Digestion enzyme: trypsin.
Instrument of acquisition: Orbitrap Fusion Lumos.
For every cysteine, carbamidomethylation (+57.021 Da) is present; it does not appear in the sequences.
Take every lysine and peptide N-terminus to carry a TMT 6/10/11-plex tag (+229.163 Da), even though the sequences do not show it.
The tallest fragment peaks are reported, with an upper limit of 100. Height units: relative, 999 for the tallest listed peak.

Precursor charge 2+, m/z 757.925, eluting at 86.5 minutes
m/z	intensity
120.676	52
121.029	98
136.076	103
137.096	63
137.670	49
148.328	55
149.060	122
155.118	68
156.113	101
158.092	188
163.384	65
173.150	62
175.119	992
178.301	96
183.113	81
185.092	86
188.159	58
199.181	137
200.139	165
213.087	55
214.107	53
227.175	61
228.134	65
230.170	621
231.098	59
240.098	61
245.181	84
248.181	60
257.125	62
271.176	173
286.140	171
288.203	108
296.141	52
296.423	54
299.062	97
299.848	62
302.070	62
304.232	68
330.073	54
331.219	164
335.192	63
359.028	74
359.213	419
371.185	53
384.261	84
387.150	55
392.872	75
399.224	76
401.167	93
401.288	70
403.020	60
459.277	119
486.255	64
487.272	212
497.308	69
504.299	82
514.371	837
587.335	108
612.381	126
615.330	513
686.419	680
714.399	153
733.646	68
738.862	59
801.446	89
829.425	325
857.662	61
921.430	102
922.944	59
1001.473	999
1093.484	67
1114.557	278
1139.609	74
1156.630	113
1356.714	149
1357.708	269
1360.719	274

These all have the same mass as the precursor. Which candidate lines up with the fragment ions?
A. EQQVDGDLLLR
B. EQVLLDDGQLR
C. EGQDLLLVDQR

A, i.e. EQQVDGDLLLR. Match counts for b and y ions: 14 for A, 5 for B and 3 for C.

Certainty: near certain, 99%
Marked peaks:
* 158.092 = y1-NH3
* 175.119 = y1
* 199.181 = int LL-CO
* 200.139 = int QV-CO
* 227.175 = int LL
* 228.134 = int QV
* 230.170 = tag ion
* 257.125 = int QQ
* 271.176 = y2-NH3
* 286.140 = int GDL
* 288.203 = y2
* 331.219 = a1
* 359.213 = b1
* 384.261 = y3-NH3
* 387.150 = int VDGD
* 399.224 = int GDLL
* 401.167 = int DGDL
* 401.288 = y3
* 459.277 = a2
* 487.272 = b2
* 514.371 = y4
* 587.335 = a3
* 615.330 = b3
* 686.419 = y6
* 714.399 = b4
* 801.446 = y7
* 829.425 = b5
* 1001.473 = b7
* 1114.557 = b8
* 1139.609 = y10-NH3
* 1156.630 = y10